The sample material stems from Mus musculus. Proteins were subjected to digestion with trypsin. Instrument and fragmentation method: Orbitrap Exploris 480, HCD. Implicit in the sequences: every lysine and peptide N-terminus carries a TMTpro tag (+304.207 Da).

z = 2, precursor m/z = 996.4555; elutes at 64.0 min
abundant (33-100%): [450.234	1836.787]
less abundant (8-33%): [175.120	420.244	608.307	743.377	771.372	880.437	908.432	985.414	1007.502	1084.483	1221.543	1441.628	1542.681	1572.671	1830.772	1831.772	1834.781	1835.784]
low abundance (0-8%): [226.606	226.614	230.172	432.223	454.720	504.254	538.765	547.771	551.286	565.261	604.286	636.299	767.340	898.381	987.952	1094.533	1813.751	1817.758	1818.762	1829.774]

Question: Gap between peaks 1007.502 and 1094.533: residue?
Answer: For a gap of 87.031, the match is serine (S), with residue mass 87.032.

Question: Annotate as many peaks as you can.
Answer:
175.12  y(1)
420.24  b(1)
432.22  y(4)-H2O
450.23  y(4)
538.77  b(7)-H2O++
547.77  b(7)++
551.29  b(2)
565.26  y(5)
604.29  b(8)-H2O++
608.31  b(3)
636.30  y(6)
743.38  a(4)
767.34  y(7)
771.37  b(4)
880.44  a(5)
898.38  y(8)
908.43  b(5)
985.41  y(9)
987.95  parent-NH3++
1007.50  b(6)
1084.48  y(10)
1094.53  b(7)
1221.54  y(11)
1441.63  y(13)
1542.68  b(11)
1572.67  y(14)

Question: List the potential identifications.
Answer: DMGYHVSMMADSTSR (confidence 0.99)

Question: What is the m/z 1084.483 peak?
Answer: m/z 1084.483 = y(10); the last 10 residues (VSMMADSTSR), charge 1+.

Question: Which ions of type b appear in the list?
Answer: b1, b2, b3, b4, b5, b6, b7 and b11.